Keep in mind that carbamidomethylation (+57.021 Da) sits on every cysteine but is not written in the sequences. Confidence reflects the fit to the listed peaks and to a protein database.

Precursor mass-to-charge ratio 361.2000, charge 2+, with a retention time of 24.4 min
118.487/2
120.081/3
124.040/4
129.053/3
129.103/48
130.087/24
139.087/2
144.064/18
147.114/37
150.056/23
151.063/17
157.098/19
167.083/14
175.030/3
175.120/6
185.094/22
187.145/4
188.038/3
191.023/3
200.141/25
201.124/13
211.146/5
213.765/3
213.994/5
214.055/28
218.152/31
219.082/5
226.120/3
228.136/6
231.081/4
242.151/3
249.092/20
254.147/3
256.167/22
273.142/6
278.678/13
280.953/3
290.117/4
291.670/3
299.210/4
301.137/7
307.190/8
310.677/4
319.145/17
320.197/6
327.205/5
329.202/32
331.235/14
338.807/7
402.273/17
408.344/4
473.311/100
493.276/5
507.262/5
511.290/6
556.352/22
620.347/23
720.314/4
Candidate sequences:
1) TM[+15.9949]AALAK (good)
Modifications: oxidation on M2; Precursor error: +2.0 ppm; Bond coverage: 6 of 6; Source protein: cAMP-dependent protein kinase type I-alpha regulatory subunit (PRKAR1A, P10644); Location: 124-130; Taxon: Homo sapiens
Fragment assignments: {"y5": 473.311, "y1-H2O": 129.103, "y1": 147.114, "precursor-CH4SO^2+": 329.202, "y2": 218.152, "y2-H2O": 200.141, "y1-NH3": 130.087, "y6": 620.347, "internal AAL": 256.167, "b2-CH4SO": 185.094, "y6-CH4SO": 556.352, "b2": 249.092, "y4": 402.273, "y3": 331.235, "y2-NH3": 201.124, "y6-CH4SO^2+": 278.678, "b6-CH4SO": 511.290, "internal AALA": 327.205, "y6^2+": 310.677, "b2-H2O": 231.081, "internal M[+15.9949]AA": 290.117}

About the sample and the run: Sample origin: Homo sapiens. The sample was digested using trypsin. Peptides were fragmented with HCD.